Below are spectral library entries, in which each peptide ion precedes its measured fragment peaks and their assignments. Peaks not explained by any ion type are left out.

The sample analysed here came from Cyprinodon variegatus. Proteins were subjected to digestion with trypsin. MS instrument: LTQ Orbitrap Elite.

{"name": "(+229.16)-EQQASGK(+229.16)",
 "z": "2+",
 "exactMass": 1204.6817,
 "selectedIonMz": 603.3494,
 "masses": [230.171,331.218,359.213,376.276,433.297,459.278,487.272,520.329,587.335,591.367,615.331,658.371,686.367,702.397,719.426,773.396,847.487,1205.690],
 "heights": [88,25,39,12,18,13,28,34,23,26,30,8,22,6,13,9,9,100],
 "annotation": ["whole tag","a1","b1","y1","y2","a2","b2","y3","a3","y4","b3","a4","b4","y5-NH3","y5","b5","y6","parent"]}
Match probability: 0.99

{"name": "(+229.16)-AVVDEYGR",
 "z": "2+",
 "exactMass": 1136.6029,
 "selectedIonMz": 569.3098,
 "masses": [112.087,136.076,158.093,175.119,215.114,230.170,232.141,273.212,301.207,314.172,344.145,372.281,378.178,395.204,400.275,499.344,524.246,614.371,715.419,738.342,743.415,837.410,1137.607],
 "heights": [18,68,29,59,24,90,11,12,35,12,11,13,16,30,43,23,77,82,19,16,38,23,100],
 "annotation": ["imm. R-NH3","imm. Y","y1-NH3","y1","y2-NH3","whole tag","y2","a1","b1","internal-VVD","internal-VDE","a2","y3-NH3","y3","b2","b3","y4","b4","a5","y6","b5","y7","parent"]}
Match probability: 0.99

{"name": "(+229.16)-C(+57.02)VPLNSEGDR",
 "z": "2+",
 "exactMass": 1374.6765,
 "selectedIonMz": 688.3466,
 "masses": [112.087,158.093,175.119,230.170,273.120,325.187,330.142,347.168,362.206,390.201,461.275,489.269,660.258,677.283,699.407,813.448,870.393,887.421,986.494],
 "heights": [8,11,46,49,9,21,6,25,52,100,35,59,6,12,15,8,11,49,13],
 "annotation": ["imm. R-NH3","y1-NH3","y1","whole tag","y2-NH3","internal-PLN","y3-NH3","y3","a1","b1","a2","b2","y6-NH3","y6","b4","b5","y8-NH3","y8","y9"]}
Match probability: 0.99

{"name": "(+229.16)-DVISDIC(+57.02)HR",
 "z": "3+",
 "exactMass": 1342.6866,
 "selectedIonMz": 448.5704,
 "masses": [110.070,133.043,158.093,175.119,201.124,230.170,236.608,270.101,295.152,298.097,312.178,345.197,416.271,444.266,455.182,472.208,557.349,585.292,626.371,644.381,700.318,759.408,769.339,770.323,787.352],
 "heights": [15,7,5,30,6,17,4,5,15,13,16,100,55,81,12,45,15,25,7,4,16,31,4,4,25],
 "annotation": ["imm. H","imm. C(cam)","y1-NH3","y1","internal-IS","whole tag","y3++","internal-C(+57.02)H-CO","y2-NH3","internal-C(+57.02)H","y2","b1","a2","b2","y3-NH3","y3","b3","y4","b4-H2O","b4","y5","b5","y6-H2O","y6-NH3","y6"]}
Match probability: 0.99